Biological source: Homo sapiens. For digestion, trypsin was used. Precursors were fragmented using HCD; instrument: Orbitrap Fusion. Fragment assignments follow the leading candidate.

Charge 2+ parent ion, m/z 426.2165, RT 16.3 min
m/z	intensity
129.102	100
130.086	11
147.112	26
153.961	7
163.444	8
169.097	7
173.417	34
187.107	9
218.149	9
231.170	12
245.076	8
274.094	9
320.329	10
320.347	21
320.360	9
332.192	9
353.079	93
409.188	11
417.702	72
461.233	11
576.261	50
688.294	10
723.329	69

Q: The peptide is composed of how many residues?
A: 7 amino acid residues.

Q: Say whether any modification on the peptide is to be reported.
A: No modifications to list.

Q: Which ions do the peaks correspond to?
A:
mz,ion
147.112,y(1)
218.149,y(2)
332.192,y(3)
461.233,y(4)
576.261,y(5)
723.329,y(6)
129.102,y(1)-H2O
130.086,y(1)-NH3
688.294,b(6)-NH3
417.702,p-NH3(2+)
245.076,internal-DE

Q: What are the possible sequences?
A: {"KFDENAK": "very strong"}

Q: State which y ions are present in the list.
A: y1, y2, y3, y4, y5 and y6.